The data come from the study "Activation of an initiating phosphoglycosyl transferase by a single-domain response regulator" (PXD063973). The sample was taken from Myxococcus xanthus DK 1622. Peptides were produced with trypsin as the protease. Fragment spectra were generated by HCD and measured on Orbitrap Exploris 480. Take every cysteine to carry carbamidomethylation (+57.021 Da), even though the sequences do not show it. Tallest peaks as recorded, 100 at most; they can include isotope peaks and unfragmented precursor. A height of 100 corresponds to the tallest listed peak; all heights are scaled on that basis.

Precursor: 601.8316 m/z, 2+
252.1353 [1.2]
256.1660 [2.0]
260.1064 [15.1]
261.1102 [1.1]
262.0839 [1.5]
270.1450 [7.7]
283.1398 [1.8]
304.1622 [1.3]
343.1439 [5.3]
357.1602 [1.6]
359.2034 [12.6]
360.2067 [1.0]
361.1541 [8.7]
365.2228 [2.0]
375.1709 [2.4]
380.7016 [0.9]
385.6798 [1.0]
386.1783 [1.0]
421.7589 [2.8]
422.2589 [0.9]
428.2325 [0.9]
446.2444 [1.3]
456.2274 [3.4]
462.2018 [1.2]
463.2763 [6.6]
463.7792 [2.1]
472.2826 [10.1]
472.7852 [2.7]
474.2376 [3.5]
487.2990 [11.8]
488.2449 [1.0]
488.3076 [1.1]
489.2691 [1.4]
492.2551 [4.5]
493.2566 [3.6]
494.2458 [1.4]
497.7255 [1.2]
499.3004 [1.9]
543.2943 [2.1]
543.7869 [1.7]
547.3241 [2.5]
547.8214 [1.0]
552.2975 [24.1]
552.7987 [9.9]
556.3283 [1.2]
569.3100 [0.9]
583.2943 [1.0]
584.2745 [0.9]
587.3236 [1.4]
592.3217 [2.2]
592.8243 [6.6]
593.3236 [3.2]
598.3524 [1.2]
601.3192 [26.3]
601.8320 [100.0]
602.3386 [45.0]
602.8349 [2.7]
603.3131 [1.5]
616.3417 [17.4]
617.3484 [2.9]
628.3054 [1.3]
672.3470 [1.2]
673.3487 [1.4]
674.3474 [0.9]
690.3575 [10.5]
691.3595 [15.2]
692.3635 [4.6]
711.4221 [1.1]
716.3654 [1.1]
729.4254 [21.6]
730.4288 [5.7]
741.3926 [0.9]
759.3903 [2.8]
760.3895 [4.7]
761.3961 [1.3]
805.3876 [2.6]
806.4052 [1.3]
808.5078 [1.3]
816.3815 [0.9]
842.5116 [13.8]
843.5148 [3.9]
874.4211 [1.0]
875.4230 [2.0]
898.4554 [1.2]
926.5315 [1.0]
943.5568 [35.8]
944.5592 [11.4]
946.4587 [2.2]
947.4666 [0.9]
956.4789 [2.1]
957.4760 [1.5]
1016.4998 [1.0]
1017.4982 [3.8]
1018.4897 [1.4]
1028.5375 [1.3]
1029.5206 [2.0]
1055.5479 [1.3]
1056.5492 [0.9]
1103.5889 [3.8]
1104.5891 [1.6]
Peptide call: VCTLLEKPSR
Confidence in the match: 0.99
Alternative assignments: none found
Mass error: -0.2 ppm | Intensity explained: 74% | Neutral mass: 1201.649 Da
Annotation:
260.1064 → b2
261.1102 → b2 isotope
262.0839 → internal CT
343.1439 → b3-H2O
357.1602 → internal CTL-H2O
359.2034 → y3
360.2067 → y3 isotope
361.1541 → b3
375.1709 → internal CTL
421.7589 → y7++
422.2589 → y7++ isotope
446.2444 → a4
456.2274 → b4-H2O
463.2763 → y8-H2O++
463.7792 → y8-H2O++ isotope
472.2826 → y8++
472.7852 → y8++ isotope
474.2376 → b4
487.2990 → y4
543.2943 → y9-H2O++
543.7869 → y9-NH3++
552.2975 → y9++
552.7987 → y9++ isotope
569.3100 → b5-H2O
587.3236 → b5
592.8243 → precursor-H2O++
593.3236 → precursor-H2O++ isotope
601.8320 → precursor++
602.3386 → precursor++ isotope
602.8349 → precursor++ 2nd isotope
616.3417 → y5
617.3484 → y5 isotope
711.4221 → y6-H2O
716.3654 → b6
729.4254 → y6
730.4288 → y6 isotope
842.5116 → y7
843.5148 → y7 isotope
926.5315 → y8-NH3
943.5568 → y8
944.5592 → y8 isotope
1028.5375 → b9
1103.5889 → y9
1104.5891 → y9 isotope